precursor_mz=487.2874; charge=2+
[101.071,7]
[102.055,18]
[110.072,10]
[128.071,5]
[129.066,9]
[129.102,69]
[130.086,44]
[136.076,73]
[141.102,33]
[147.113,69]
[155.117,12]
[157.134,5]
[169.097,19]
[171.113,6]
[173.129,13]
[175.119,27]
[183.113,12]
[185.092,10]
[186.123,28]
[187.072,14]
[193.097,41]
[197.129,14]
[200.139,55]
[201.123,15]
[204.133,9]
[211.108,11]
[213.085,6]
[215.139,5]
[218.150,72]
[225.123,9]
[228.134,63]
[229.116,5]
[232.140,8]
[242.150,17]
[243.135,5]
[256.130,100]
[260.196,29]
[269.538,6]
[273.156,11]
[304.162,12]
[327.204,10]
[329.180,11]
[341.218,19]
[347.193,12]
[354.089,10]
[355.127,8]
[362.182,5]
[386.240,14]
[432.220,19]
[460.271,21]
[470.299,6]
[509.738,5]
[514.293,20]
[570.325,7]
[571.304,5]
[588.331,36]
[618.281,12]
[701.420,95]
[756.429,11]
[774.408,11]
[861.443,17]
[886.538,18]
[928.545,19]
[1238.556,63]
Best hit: SK[Carbamidomethyl]IQLEAK
ID confidence: 90%
PTMs: carbamidomethylation on K2
Formula: C42H76N12O14
Monoisotopic mass: 972.5604 Da
Precursor error: -0.2 ppm
Matched intensity: 50%
Cleavages seen: 7 of 7
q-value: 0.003
Neutral mass: 972.560 Da
Peak assignments: b2-NH3 = 256.130 | y6 = 701.420 | y2 = 218.150 | y1-H2O = 129.102 | y1 = 147.113 | y2-H2O = 200.139 | y1-NH3 = 130.086 | y5 = 588.331 | y4 = 460.271 | b4 = 514.293 | immonium E = 102.055 | y7 = 886.538 | y2-NH3 = 201.123 | b3 = 386.240 | y3 = 347.193 | b6 = 756.429 | b2 = 273.156 | y3-H2O = 329.180 | y5-H2O = 570.325 | immonium Q = 101.071 | y5-NH3 = 571.304

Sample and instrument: Sample: Danio rerio. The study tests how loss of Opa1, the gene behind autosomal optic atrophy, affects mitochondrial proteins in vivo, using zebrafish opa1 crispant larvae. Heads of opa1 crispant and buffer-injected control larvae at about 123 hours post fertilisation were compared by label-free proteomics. Conditions of this sample: material: larval heads. Proteins were subjected to digestion with trypsin. Spectra from Q Exactive. Fragment m/z values are singly charged equivalents where a charge could be assigned, and as recorded otherwise.